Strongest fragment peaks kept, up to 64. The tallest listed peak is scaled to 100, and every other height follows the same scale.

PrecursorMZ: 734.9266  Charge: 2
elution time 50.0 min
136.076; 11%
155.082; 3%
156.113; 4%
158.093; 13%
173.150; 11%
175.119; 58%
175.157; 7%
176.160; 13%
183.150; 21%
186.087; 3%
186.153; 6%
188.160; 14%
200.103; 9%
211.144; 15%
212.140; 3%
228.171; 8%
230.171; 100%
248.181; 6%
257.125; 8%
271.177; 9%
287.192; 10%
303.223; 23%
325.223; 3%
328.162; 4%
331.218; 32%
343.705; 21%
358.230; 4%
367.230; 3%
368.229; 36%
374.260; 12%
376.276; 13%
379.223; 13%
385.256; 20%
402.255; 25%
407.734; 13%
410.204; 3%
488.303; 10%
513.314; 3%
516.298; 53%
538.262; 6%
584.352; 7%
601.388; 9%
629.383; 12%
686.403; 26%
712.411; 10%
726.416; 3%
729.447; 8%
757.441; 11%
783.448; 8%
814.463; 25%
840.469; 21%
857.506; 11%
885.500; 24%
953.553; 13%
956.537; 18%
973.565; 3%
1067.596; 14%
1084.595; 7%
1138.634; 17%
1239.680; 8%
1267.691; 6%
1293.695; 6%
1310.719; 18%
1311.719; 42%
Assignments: 175.119 y1 | 385.256 y3 | 513.314 y4 | 584.352 y5 | 712.411 y7 | 783.448 y8 | 840.469 y9 | 953.553 y10 | 1067.596 y11 | 1138.634 y12 | 331.218 b1 | 402.255 b2 | 516.298 b3 | 629.383 b4 | 686.403 b5 | 757.441 b6 | 814.463 b7 | 885.500 b8 | 956.537 b9 | 1084.595 b10 | 158.093 y1-17 | 271.177 y2-17 | 368.229 y3-17 | 303.223 a1 | 374.260 a2 | 488.303 a3 | 601.388 a4 | 729.447 a6 | 857.506 a8 | 726.416 parent-17^2 | 183.150 int. PL-28 | 186.087 int. AN | 200.103 int. AQ | 211.144 int. PL | 257.125 int. GAGA | 328.162 int. GAAQ | 230.171 intact tag
Best candidate: (tmt)-TANLGAGAAQPLR (prob. 99%)
Modifications: a TMT 6/10/11-plex tag on the N-terminus
Explained intensity: 73%
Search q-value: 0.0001
Protein match: Apolipoprotein E (Apoe, P08226)
Precursor neutral mass: 1467.839 Da
Order not shown by the fragments: P11-L12

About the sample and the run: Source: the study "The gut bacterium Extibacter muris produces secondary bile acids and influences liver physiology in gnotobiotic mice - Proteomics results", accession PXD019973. The sample was prepared from Mus musculus. Sample details: material: liver. Proteolysis was carried out with trypsin. For these measurements the instrument was Q Exactive HF.